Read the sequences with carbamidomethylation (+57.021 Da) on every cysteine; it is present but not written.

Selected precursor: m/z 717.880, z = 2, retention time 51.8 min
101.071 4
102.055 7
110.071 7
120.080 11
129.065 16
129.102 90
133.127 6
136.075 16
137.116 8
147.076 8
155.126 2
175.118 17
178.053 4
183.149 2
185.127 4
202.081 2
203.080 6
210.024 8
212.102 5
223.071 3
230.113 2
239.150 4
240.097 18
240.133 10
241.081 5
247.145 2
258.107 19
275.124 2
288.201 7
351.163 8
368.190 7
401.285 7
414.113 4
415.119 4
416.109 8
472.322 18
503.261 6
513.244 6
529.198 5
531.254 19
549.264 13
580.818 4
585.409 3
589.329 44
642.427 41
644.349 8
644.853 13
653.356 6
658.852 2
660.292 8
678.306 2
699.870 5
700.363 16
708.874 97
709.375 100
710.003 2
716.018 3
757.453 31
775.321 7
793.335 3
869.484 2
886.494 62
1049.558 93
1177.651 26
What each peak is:
175.118,y1 +R
288.201,y2 +L
401.285,y3 +L
472.322,y4 +A
585.409,y5 +I
642.427,y6 +G
757.453,y7 +D
886.494,y8 +E
1049.558,y9 +Y
1177.651,y10 +K
589.329,y10++
653.356,y11++ +Q
258.107,b2 +EQ
549.264,b4 +KY
678.306,b5 +E
793.335,b6 +D
580.818,y10-NH3++
644.349,y11-H2O++
240.097,b2-H2O
241.081,b2-NH3
368.190,b3-H2O
531.254,b4-H2O
660.292,b5-H2O
775.321,b6-H2O
102.055,a1
230.113,a2
708.874,p-H2O++
185.127,int IA
101.071,Imm-Q
136.075,Imm-Y
709.375,p-H2O++ isotope
Peptide candidates:
#1 EQKYEDGIALLR - 0.99
Chemical formula: C63H103N17O21 | Source protein: Anaphase-promoting complex subunit 7 (ANAPC7, Q9UJX3) | Location: 455-466 | Species: Homo sapiens

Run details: Origin (species): Homo sapiens. Proteolysis was carried out with trypsin. The data were collected using HCD fragmentation.